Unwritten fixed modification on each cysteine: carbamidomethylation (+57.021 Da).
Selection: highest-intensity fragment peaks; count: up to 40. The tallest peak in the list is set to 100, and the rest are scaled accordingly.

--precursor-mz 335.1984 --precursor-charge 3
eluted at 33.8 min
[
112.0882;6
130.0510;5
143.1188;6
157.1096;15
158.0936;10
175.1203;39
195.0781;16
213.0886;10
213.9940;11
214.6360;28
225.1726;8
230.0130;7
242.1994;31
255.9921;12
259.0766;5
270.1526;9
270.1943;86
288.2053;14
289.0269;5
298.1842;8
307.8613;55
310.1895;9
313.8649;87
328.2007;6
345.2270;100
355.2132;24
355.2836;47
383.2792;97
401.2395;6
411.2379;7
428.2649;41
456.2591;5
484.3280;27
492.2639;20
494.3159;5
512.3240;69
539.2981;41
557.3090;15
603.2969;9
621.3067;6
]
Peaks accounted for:
  112.0882 imm R-NH3
  157.1096 y1-H2O
  158.0936 y1-NH3
  175.1203 y1
  242.1994 a2
  270.1943 b2
  288.2053 y2
  313.8649 p-CH4SO³⁺
  328.2007 y3-NH3
  345.2270 y3
  355.2836 a3
  383.2792 b3
  428.2649 y4-CH4SO
  484.3280 a4
  492.2639 y4
  494.3159 b4-H2O
  512.3240 b4
  557.3090 y5-CH4SO
  603.2969 y5-H2O
  621.3067 y5
Best candidate: RLLEM[+15.9949]GLR - 99%
PTMs: oxidation on M5 | Mass error: +8.9 ppm | Intensity explained: 72% | Backbone bonds with an ion: 6 of 7 | From protein: Nicotinate phosphoribosyltransferase (NAPRT, Q6XQN6) | Location: 164-171

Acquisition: Organism of origin: Homo sapiens. Cleaved with trypsin. The technique used to fragment the peptides was HCD.